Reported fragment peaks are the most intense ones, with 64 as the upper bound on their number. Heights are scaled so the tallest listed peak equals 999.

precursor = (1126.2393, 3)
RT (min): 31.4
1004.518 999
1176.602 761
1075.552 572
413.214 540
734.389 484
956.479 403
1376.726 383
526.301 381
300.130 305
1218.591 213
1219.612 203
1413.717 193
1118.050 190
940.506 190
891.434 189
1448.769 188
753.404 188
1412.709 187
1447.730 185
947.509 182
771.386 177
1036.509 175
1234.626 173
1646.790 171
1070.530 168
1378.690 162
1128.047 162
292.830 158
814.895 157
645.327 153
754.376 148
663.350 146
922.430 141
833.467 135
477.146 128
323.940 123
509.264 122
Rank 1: NGQLISSAGQTQNIDTTSLASLTAGNVAAM(ox)GGLAK
Assignment confidence: good, 90%
Chemical formula: C139H238N42O53S
Monoisotopic mass: 3375.6940 Da
Bonds covered: 15 of 34
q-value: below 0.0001
Measured neutral mass: 3375.696 Da
Matched peaks: 300.130 (b3), 413.214 (b4), 509.264 (b5-NH3), 526.301 (b5), 663.350 (y7), 734.389 (y8), 754.376 (b8-NH3), 771.386 (b8), 833.467 (y9), 947.509 (y10), 956.479 (b10), 1004.518 (y11), 1075.552 (y12), 1176.602 (y13), 1376.726 (y15), 1412.709 (b14), 1413.717 (b14 M+1), 1447.730 (y16)

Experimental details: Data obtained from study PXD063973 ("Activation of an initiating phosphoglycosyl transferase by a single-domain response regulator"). The origin of the sample is Myxococcus xanthus DK 1622. Sample conditions: strain: DK1622 background; material: cells. The protease used was trypsin. The peptide ions were fragmented by HCD; the mass spectrometer was Orbitrap Exploris 480.